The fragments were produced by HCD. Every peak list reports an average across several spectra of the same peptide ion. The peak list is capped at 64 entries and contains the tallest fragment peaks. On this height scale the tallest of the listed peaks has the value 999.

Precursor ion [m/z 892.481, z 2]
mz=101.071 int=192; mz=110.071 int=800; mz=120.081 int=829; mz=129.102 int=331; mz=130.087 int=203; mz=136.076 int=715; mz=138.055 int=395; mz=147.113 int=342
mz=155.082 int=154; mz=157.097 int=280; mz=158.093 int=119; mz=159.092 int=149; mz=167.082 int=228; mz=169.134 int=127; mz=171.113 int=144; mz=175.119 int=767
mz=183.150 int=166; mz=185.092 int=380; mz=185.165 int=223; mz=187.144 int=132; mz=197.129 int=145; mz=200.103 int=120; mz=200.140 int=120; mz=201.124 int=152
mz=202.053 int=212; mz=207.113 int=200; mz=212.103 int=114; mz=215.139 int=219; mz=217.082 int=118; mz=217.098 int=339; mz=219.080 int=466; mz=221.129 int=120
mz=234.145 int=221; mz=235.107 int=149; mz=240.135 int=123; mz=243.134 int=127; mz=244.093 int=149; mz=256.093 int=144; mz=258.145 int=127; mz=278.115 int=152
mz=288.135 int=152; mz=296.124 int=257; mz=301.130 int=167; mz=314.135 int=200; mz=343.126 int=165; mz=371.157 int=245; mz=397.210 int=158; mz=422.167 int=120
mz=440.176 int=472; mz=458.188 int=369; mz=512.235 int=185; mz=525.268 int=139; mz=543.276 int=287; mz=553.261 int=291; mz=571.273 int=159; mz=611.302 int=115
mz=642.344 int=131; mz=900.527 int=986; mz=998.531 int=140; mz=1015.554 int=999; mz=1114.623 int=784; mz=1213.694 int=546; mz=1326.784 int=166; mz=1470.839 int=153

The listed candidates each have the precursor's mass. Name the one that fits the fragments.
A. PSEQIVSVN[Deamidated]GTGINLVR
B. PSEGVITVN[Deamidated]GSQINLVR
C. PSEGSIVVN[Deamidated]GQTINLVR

PSEGSIVVN[Deamidated]GQTINLVR, listed as C.

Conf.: 99%
Labelled peaks:
175.119,y1
900.527,y8
1015.554,y9
1114.623,y10
1213.694,y11
1326.784,y12
1470.839,y14
185.092,b2
314.135,b3
371.157,b4
458.188,b5
571.273,b6
158.093,y1-NH3
998.531,y9-NH3
167.082,b2-H2O
296.124,b3-H2O
440.176,b5-H2O
553.261,b6-H2O
157.097,a2
543.276,a6
187.144,int(TI-CO)
197.129,int(TI-H2O)
201.124,int(SI)
215.139,int(TI)
217.082,int(SE)
240.135,int(GSI-H2O)
258.145,int(GSI)
101.071,immonium Q